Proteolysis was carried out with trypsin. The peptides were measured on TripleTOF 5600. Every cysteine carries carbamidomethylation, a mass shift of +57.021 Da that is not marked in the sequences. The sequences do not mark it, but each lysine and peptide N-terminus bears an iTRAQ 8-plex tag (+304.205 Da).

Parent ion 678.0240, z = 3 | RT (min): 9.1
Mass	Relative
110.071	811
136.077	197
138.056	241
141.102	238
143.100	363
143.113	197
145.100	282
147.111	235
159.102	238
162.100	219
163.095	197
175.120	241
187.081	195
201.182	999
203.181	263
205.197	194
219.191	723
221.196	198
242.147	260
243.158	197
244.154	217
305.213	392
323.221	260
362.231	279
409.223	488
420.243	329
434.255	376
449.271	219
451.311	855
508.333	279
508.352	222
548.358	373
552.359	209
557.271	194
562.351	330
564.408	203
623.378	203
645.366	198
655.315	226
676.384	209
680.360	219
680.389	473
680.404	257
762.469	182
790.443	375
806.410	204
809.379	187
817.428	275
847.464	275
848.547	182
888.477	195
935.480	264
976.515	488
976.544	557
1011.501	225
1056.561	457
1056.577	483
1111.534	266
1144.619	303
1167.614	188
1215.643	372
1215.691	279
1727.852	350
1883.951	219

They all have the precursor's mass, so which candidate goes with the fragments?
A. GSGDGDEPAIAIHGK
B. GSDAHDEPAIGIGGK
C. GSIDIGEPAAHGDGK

Chosen: C (GSIDIGEPAAHGDGK). Matched b and y ions stand at 4 for A, 5 for B and 13 for C.

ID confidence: confident, 99%
Assigned peaks:
ion	m/z
Imm-H	110.071
b1	362.231
y5^2+	409.223
b2	449.271
y1	451.311
y2	508.333
b3	562.351
y3	623.378
y4	680.389
b5	790.443
y5	817.428
b6	847.464
y6	888.477
b7	976.515
y8	1056.577
b9	1144.619
y9-H2O	1167.614
b10	1215.643